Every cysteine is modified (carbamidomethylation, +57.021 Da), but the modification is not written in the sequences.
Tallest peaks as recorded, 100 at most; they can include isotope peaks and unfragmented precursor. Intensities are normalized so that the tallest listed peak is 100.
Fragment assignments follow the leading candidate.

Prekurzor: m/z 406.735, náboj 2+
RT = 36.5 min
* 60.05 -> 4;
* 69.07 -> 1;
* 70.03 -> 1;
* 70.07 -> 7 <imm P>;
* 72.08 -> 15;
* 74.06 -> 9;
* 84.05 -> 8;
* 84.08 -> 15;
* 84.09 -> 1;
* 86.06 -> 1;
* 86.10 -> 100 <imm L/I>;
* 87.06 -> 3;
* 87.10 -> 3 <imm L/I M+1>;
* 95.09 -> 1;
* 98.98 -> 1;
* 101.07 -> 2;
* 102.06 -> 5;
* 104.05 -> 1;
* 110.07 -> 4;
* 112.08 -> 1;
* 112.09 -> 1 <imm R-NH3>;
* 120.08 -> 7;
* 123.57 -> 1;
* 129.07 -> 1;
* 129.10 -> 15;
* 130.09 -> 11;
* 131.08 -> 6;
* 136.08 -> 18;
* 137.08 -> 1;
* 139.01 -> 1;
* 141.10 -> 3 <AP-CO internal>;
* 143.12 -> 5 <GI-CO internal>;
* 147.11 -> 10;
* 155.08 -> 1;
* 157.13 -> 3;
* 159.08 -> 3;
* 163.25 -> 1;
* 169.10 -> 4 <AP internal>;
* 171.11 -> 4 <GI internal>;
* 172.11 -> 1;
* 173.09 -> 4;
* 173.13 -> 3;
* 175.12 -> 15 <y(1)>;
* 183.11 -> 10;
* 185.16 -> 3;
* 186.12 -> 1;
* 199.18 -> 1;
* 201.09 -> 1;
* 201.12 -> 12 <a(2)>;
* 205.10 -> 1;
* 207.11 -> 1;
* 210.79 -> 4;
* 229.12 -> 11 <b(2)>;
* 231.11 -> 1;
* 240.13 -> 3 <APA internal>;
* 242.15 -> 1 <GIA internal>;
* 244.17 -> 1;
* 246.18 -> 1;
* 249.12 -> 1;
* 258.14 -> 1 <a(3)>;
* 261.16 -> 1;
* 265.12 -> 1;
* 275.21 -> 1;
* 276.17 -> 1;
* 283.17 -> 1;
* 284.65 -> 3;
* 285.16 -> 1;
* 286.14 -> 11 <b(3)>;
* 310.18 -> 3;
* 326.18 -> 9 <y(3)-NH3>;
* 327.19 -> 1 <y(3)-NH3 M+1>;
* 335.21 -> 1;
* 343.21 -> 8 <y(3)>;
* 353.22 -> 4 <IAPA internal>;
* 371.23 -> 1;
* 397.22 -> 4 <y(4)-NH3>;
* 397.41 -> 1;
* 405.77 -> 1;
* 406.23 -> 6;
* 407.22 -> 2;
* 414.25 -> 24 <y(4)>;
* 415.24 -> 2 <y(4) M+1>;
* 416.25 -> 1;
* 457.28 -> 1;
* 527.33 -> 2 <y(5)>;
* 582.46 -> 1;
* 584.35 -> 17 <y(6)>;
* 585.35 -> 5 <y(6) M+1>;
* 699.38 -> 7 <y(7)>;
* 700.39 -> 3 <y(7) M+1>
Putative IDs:
- LDGIAPAR (secure, 99%)
PTMs: none; Elemental formula: C35H61N11O11; Cleavages seen: 6 of 7; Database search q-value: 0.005; Observed mass: 811.455 Da

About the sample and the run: Digestion: trypsin. Note that the instrument was Q Exactive HF.